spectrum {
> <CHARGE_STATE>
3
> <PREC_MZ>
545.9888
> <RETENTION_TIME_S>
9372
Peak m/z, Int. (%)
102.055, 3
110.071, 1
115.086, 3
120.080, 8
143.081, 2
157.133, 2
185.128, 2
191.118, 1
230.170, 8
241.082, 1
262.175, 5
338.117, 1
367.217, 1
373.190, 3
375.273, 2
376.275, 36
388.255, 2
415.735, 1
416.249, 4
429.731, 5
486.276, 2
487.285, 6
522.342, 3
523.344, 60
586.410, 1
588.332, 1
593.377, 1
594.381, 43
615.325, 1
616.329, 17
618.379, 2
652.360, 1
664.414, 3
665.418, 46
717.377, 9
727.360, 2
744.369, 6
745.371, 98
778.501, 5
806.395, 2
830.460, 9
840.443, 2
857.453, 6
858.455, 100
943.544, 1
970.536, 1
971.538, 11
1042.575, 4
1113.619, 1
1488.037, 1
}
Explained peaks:
mz,ion
376.275,y(1)
523.344,y(2)
262.175,y(2)²⁺
594.381,y(3)
665.418,y(4)
778.501,y(5)
416.249,b(1)
487.285,b(2)
616.329,b(3)
745.371,b(4)
858.455,b(5)
971.538,b(6)
1042.575,b(7)
1113.619,b(8)
727.360,b(4)-H2O
840.443,b(5)-H2O
388.255,a(1)
588.332,a(3)
717.377,a(4)
830.460,a(5)
943.544,a(6)
115.086,internal AA-CO
143.081,internal AA
157.133,internal IA-CO
185.128,internal IA
102.055,imm. E
120.080,imm. F
230.170,tag ion
Candidate sequences:
* (+229.16)-WAEELIAAFK(+229.16)	99%
Mods: a TMT 6/10/11-plex tag on the N-terminus and a TMT 6/10/11-plex tag on K10 | Elemental formula: C73[13C]8H124N14[15N]2O19 | Calculated monoisotopic mass: 1634.9438 Da | Matched intensity: 91% | Backbone bonds with an ion: 9 of 9 | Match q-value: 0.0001 | From protein: Citramalyl-CoA lyase (CLYBL, A0ABI7WN51) | Residues: 384-393 | Organism: Felis catus | Residues whose order the peaks leave open: none

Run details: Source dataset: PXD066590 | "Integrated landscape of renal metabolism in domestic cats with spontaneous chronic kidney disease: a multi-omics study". The sample was taken from Felis catus. The sample: material: kidney medulla. Protease used: trypsin. What were the spectra measured on? Orbitrap Fusion Lumos.